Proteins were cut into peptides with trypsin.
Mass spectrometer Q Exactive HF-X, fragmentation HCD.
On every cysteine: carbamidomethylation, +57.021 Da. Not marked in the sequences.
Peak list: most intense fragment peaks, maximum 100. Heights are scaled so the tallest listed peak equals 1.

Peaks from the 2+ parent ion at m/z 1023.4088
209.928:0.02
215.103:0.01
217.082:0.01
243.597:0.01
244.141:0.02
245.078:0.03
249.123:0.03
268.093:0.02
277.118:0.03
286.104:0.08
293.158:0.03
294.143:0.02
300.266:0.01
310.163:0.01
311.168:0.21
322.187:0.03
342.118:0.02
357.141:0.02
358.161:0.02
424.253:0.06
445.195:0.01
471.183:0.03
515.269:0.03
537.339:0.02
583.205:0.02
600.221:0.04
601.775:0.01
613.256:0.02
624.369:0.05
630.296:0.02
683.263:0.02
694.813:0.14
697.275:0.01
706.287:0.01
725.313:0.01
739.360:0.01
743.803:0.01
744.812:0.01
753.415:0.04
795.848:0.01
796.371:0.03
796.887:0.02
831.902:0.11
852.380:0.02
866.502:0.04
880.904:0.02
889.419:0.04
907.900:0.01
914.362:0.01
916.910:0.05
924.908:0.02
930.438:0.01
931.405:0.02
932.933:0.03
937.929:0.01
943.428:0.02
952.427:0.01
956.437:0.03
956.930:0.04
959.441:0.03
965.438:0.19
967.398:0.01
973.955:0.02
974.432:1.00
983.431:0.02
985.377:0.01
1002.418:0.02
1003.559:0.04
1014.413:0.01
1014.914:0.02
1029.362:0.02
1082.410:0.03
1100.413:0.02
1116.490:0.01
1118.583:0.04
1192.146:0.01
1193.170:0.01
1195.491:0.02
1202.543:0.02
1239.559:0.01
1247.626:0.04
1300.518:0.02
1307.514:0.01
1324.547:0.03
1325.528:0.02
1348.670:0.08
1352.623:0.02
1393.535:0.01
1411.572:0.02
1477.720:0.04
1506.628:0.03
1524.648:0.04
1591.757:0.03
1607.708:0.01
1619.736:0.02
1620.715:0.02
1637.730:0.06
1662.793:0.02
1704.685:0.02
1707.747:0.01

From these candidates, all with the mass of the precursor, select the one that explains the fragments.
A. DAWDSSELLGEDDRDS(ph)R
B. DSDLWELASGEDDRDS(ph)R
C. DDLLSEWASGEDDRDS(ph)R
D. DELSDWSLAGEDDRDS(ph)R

DELSDWSLAGEDDRDS(ph)R, option D. Ion matches (b and y): 4 for A, 6 for B, 5 for C and 10 for D.

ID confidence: 99%
Peaks accounted for: 342.118 y_2, 613.256 y_4, 1029.362 y_8, 1100.413 y_9, 1300.518 y_11, 743.803 y_12++, 245.078 b_2, 358.161 b_3, 445.195 b_4, 1704.685 b_15, 244.141 y_2-H3PO4, 515.269 y_4-H3PO4, 630.296 y_5-H3PO4, 931.405 y_8-H3PO4, 1002.418 y_9-H3PO4, 1082.410 y_9-H2O, 1195.491 y_10-H2O, 1202.543 y_11-H3PO4, 601.775 y_11-H3PO4++, 694.813 y_12-H3PO4++, 795.848 y_14-H3PO4++, 852.380 y_15-H3PO4++, 916.910 y_16-H3PO4++, 217.082 a_2, 974.432 precursor-H3PO4++, 1014.413 precursor-H2O++, 1014.914 precursor-NH3++